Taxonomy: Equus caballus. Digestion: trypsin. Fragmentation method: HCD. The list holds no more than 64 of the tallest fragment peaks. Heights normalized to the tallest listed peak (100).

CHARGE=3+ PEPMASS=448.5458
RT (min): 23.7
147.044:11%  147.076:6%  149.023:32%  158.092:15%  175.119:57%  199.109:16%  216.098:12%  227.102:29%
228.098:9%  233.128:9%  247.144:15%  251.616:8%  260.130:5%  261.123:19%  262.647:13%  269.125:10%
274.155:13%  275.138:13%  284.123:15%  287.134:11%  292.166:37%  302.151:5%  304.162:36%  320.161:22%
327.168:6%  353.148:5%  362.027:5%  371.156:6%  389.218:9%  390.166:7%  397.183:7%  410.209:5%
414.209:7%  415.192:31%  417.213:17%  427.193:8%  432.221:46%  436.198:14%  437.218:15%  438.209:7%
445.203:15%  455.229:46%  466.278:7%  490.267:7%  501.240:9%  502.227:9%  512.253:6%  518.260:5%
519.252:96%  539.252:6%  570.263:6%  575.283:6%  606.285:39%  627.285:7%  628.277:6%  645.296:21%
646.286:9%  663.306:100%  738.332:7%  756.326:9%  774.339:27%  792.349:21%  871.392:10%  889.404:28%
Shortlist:
#1 YKYPEGSSQER - confident
Mods: none
Matched intensity: 78%
Backbone bonds with an ion: 9 of 10
From protein: protein-glutamine gamma-glutamyltransferase (TGM3, F6YMM5)
Observed mass: 1342.616 Da
Residues whose order the peaks leave open: Y1-K2
Peak identities: 158.092 = y1-NH3 | 175.119 = y1 | 199.109 = internal PE-CO | 216.098 = internal SQ | 227.102 = internal PE | 233.128 = internal YP-CO | 251.616 = y4-NH3++ | 260.130 = y4++ | 261.123 = internal YP | 274.155 = b2-H2O | 275.138 = b2-NH3 | 284.123 = internal PEG | 287.134 = y2-NH3 | 292.166 = b2 | 304.162 = y2 | 371.156 = internal PEGS | 389.218 = internal KYP | 390.166 = internal YPE | 414.209 = y3-H2O | 415.192 = y3-NH3 | 432.221 = y3 | 436.198 = y8-H2O++ | 437.218 = b3-H2O | 445.203 = y8++ | 455.229 = b3 | 501.240 = y4-H2O | 502.227 = y4-NH3 | 518.260 = internal KYPE | 519.252 = y4 | 606.285 = y5 | 645.296 = y6-H2O | 646.286 = y6-NH3 | 663.306 = y6 | 774.339 = y7-H2O | 792.349 = y7 | 871.392 = y8-H2O | 889.404 = y8